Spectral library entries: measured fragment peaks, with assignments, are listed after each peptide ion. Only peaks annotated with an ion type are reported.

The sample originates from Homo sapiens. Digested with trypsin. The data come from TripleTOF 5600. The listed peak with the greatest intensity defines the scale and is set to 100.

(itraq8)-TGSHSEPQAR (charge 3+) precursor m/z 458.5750
110.073[100.0] "Imm-H"
175.120[26.1] "y1"
226.118[28.9] "int. PQ"
246.156[10.8] "y2"
297.155[7.4] "int. PQA"
344.189[8.2] "b4^2"
374.215[10.1] "y3"
406.258[9.9] "b1"
445.271[6.3] "b2-H2O"
454.236[17.8] "y4-NH3"
463.280[17.7] "b2"
471.268[87.7] "y4"
522.314[19.3] "a3"
532.300[31.9] "b3-H2O"
550.311[37.3] "b3"
582.297[7.8] "y5-H2O"
600.314[20.1] "y5"
669.325[7.8] "y6-H2O"
687.339[47.3] "y6"
756.394[10.7] "b5-H2O"
774.398[1.6] "b5"
806.395[1.2] "y7-H2O"
824.403[5.1] "y7"
903.445[2.7] "b6"
968.451[2.7] "y9"
1373.704[18.1] "precursor"
Confidence: confident

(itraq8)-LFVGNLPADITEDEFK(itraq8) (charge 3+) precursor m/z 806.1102
284.124[100.0] "int. PAD"
305.210[14.2] "whole tag"
346.126[7.2] "int. TED"
390.304[7.4] "a1"
397.206[6.0] "int. LPAD"
418.296[61.8] "b1"
451.316[55.3] "y1"
565.367[42.3] "b2"
598.383[44.5] "y2"
664.422[34.5] "b3"
709.423[4.9] "y3-H2O"
727.439[13.9] "y3"
835.493[58.1] "b5"
842.460[21.2] "y4"
948.571[46.5] "b6"
953.488[4.1] "y5-H2O"
971.491[17.7] "y5"
1072.540[18.6] "y6"
1214.660[2.7] "b9-NH3"
1231.696[13.6] "b9"
Confidence: confident

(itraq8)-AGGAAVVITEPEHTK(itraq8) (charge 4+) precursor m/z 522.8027
110.072[20.5] "Imm-H"
376.246[25.0] "b1"
433.274[10.4] "b2"
451.318[78.5] "y1"
490.290[43.4] "b3"
533.333[16.5] "a4"
552.370[19.8] "y2"
561.328[57.2] "b4"
632.369[100.0] "b5"
671.415[9.0] "y3-H2O"
689.431[7.1] "y3"
731.430[43.9] "b6"
830.489[9.5] "b7"
915.515[26.1] "y5"
1145.604[7.4] "y7"
Confidence: confident